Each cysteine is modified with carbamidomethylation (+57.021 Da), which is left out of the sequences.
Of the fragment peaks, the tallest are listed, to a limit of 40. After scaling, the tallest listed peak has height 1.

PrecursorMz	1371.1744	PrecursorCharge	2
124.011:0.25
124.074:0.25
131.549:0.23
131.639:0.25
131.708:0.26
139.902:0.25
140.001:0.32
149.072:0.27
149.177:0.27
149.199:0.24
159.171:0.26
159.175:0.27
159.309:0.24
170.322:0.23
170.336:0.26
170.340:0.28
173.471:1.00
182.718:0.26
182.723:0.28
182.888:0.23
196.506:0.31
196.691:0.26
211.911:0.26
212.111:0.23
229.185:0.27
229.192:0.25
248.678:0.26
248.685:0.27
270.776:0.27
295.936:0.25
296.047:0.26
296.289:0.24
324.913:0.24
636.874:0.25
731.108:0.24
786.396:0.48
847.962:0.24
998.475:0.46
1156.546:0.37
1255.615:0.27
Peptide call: NMITGAAQMDGAILVVSAPDGPMPQTR (60%)
Measured neutral mass: 2740.334 Da
Assigned peaks: y7 (786.396), y9 (998.475), y11 (1156.546), y12 (1255.615)

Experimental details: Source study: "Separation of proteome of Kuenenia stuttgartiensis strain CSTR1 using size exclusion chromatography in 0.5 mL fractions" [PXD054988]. organism=Candidatus Kuenenia stuttgartensis. Cell extract of the anammox bacterium Kuenenia stuttgartiensis strain CSTR1 was separated by size exclusion chromatography into 0.5 mL fractions. Each fraction and the crude extract were analysed by shotgun proteomics to map protein elution profiles. The sample: run type: fraction series; strain: CSTR1; material: cell extract; extract: size exclusion fraction F18 (0.5 mL); fraction: F18. The peptides come from proteins digested with trypsin. Recorded with HCD fragmentation (instrument: Orbitrap Fusion).